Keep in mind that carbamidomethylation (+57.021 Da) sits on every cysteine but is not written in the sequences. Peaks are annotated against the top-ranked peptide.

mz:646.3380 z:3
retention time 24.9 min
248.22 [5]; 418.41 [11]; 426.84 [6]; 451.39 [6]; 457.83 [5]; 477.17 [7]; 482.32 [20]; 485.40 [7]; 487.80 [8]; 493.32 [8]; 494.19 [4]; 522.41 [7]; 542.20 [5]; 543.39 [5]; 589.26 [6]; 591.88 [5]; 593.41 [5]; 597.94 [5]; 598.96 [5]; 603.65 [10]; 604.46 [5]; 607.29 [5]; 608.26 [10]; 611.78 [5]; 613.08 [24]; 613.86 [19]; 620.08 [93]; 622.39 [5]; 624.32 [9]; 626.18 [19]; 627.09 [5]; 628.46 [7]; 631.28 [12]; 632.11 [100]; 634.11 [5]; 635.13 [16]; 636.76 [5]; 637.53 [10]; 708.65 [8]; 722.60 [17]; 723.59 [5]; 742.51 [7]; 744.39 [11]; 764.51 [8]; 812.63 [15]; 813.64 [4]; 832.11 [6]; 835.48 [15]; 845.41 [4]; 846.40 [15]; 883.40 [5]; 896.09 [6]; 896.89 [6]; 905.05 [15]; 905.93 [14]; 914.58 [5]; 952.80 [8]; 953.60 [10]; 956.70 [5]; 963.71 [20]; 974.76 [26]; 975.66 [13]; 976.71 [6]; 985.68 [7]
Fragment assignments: none made
Best hit: no peptide assigned
Precursor neutral mass: 1935.992 Da

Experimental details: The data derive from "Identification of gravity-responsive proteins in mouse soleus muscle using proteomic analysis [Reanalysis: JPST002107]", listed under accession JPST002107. The sample analysed here came from Mus musculus. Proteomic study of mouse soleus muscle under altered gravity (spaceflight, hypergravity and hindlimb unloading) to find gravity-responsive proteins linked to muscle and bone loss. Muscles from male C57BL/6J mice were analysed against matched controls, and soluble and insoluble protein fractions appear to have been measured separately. Proteins were proteolysed with trypsin. Spectra were acquired by CID fragmentation; the instrument was LTQ Orbitrap Elite. Fragments were measured at unit resolution, so match them within 0.5 m/z.